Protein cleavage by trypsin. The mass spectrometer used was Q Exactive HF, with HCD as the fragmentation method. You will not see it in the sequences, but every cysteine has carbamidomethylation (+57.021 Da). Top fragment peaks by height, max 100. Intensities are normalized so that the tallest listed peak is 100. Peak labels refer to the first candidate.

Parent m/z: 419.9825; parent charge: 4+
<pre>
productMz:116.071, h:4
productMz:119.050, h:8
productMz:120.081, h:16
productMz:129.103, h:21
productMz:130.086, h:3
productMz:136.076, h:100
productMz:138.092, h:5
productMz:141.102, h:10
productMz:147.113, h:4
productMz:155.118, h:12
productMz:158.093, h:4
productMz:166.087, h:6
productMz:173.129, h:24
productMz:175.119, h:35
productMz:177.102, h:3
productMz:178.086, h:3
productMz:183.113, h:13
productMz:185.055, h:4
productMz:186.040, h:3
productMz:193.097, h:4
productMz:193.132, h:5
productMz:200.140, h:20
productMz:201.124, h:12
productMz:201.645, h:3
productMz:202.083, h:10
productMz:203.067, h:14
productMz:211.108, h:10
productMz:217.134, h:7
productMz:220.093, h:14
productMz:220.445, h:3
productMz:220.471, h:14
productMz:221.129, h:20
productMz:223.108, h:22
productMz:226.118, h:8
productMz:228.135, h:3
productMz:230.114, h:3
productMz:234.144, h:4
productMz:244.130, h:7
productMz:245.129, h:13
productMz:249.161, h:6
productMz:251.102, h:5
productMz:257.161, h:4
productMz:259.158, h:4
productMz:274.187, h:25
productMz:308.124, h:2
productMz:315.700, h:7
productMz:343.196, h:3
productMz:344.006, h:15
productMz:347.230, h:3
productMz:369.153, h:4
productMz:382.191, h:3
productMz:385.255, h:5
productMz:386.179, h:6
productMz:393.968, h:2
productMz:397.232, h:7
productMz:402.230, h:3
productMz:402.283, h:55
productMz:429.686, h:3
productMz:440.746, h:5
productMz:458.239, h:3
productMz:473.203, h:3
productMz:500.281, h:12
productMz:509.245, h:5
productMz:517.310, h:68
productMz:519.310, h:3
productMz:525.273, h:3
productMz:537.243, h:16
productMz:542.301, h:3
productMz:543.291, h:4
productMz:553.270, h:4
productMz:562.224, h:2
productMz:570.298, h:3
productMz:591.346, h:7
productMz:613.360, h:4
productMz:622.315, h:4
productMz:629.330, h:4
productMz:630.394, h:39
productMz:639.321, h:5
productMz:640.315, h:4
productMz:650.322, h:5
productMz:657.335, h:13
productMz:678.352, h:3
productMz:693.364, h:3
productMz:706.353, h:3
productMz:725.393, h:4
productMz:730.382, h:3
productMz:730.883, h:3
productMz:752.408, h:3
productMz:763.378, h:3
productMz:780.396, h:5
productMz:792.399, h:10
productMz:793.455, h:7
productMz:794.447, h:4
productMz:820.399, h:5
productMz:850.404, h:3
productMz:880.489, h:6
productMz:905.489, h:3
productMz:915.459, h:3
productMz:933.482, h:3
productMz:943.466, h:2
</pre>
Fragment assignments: {"y1": 175.119, "b4": 517.310, "b4(2+)": 259.158, "b5": 630.394, "b5(2+)": 315.700, "b6": 793.455, "b6(2+)": 397.232, "b7": 880.489, "b7(2+)": 440.746, "y1-17": 158.093, "y6-17": 780.396, "b4-17": 500.281, "b5-17": 613.360, "imm. F": 120.081, "imm. Y": 136.076}
Peptide call: KLFQIYSKSPFYR (moderate, 70%)